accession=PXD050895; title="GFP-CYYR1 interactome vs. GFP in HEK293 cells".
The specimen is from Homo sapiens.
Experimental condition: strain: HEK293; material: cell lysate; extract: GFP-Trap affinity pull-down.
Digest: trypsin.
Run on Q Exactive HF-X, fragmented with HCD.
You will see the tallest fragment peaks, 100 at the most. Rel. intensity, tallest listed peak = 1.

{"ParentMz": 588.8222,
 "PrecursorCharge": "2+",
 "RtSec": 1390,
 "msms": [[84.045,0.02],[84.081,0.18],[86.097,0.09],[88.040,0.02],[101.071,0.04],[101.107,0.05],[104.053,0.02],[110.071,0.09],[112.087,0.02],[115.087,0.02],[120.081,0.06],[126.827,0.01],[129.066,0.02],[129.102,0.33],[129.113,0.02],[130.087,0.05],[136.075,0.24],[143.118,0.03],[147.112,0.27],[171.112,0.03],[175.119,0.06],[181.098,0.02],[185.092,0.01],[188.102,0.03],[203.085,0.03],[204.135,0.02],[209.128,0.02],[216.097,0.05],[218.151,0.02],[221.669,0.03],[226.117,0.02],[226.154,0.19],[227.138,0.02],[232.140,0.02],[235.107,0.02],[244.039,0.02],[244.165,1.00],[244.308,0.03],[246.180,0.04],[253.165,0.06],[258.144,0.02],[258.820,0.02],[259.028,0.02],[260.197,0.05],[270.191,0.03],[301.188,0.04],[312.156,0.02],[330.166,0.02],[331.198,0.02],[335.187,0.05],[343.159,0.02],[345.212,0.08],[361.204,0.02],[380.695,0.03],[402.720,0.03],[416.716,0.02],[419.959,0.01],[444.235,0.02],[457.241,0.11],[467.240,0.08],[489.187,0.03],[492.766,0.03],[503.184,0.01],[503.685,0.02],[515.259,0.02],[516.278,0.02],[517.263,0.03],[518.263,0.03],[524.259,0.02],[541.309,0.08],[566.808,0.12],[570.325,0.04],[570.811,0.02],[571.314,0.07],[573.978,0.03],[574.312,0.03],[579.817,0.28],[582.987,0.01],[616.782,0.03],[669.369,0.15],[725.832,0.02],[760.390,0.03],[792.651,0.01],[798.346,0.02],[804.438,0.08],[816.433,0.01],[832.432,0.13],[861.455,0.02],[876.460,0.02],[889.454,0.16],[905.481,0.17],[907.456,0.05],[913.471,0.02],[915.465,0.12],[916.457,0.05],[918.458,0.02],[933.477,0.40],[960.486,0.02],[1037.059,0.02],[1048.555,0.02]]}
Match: LRAAEQYTPK
Reliability: 0.99
Also possible: none close
Modified residues: none
Formula: C52H85N15O16
Monoisotopic mass: 1175.6299 Da
Backbone bonds with an ion: 6 of 9
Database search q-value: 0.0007
Observed mass: 1175.630 Da
Assignments: E-H2O immonium (84.045); K-NH3 immonium (84.081); L/I immonium (86.097); Q immonium (101.071); K immonium (101.107); R-NH3 immonium (112.087); y1-H2O (129.102); R immonium (129.113); y1-NH3 (130.087); Y immonium (136.075); y1 (147.112); y2-H2O (226.154); y2-NH3 (227.138); y2 (244.165); b2-NH3 (253.165); b2 (270.191); b6++ (335.187); y3 (345.212); b7++ (416.716); b8++ (467.240); b5 (541.309); precursor-H2O++ (579.817); b6 (669.369); a7 (804.438); b7 (832.432); a8 (905.481); y8 (907.456); b8-H2O (915.465); b8-NH3 (916.457); b8 (933.477)